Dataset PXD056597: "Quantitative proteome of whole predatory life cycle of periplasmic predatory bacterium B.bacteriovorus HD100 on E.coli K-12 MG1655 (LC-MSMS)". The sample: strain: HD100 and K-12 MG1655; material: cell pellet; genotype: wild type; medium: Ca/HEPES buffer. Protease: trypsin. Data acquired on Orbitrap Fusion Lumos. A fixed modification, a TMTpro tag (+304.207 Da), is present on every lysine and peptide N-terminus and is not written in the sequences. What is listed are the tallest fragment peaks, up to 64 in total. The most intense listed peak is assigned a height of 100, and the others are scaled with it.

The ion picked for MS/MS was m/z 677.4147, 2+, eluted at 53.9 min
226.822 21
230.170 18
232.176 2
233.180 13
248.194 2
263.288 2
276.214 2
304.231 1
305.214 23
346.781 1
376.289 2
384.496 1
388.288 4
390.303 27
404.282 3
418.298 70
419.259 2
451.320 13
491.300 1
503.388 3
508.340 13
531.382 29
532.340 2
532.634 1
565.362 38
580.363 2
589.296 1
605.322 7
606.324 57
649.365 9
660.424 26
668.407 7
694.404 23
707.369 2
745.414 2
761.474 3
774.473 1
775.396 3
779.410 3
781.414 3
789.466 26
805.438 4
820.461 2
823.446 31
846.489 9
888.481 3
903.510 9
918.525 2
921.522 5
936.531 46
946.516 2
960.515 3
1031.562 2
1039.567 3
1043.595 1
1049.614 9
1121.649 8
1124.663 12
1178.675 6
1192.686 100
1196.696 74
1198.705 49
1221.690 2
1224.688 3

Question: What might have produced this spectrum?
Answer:
1. IIEEGGK	0.99

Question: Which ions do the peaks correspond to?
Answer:
mz,ion
305.21,intact tag
390.30,a1
418.30,b1
451.32,y1
503.39,a2
508.34,y2
531.38,b2
565.36,y3
660.42,b3
668.41,parent-H2O^2
694.40,y4
761.47,a4
789.47,b4
805.44,y5-H2O
823.45,y5
846.49,b5
903.51,b6
918.53,y6-H2O
936.53,y6

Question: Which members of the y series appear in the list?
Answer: y1, y2, y3, y4, y5 and y6.

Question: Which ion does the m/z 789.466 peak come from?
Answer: The peak at m/z 789.466 comes from b4, that is, the first 4 residues (IIEE), charge 1+.